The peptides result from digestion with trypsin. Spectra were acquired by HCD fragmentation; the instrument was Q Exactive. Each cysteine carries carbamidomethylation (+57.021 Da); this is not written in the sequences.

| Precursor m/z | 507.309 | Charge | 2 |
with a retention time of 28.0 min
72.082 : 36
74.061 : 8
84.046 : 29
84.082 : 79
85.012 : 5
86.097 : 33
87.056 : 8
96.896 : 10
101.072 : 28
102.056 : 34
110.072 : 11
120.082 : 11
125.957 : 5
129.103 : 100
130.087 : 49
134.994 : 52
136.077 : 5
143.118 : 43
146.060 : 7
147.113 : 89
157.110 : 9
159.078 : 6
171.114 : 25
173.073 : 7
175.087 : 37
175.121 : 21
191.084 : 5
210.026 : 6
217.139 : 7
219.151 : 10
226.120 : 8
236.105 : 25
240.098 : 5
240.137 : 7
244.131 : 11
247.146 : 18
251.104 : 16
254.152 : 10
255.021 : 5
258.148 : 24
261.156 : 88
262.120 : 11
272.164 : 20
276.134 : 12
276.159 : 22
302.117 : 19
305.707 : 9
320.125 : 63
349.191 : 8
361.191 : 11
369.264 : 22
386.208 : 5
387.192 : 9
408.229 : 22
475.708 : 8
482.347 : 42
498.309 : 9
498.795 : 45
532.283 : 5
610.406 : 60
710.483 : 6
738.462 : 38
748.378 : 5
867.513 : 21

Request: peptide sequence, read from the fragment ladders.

The precursor is at m/z 507.309, its charge is 2+, and its neutral mass is 1012.603 Da.

y series, reading in from the C-terminus, initial value water plus a proton (19.018):
y1 147.113: +128.095 = K
y2 276.159: +129.046 = E
y4 532.283: +256.124 = perhaps Q + Q
MH+ exceeds the last y ion by 481.33, corresponding to residues left unassigned

b series, N-terminal residue first, counted from a proton (1.007):
b 369.264: +368.257 = residues left unassigned
b 482.347: +113.083 = L/I
b 610.406: +128.059 = Q
b 738.462: +128.056 = Q
b 867.513: +129.051 = E
What is left from the last b ion to MH+ less water: 128.09 = K

Reading, N- to C-terminus: [368.257]LQQEK (unresolved stretches are given as masses). L is written for L/I.

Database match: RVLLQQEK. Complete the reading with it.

368.257 Da is RVL, whose residues add up to 368.254.
The peptide's calculated mass is 1012.603 Da.

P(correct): 0.99
Assigned peaks: y1 147.113, y2 276.159, y4 532.283, b3 369.264, b4 482.347, b5 610.406, b5(2+) 305.707, b6 738.462, b7 867.513, y1-H2O 129.103, y1-NH3 130.087, y2-H2O 258.148, y3-H2O 386.208, y3-NH3 387.192, p-H2O(2+) 498.309, p-NH3(2+) 498.795, Imm-V 72.082, Imm-E-H2O 84.046, Imm-K-NH3 84.082, Imm-L/I 86.097, Imm-Q 101.072, Imm-E 102.056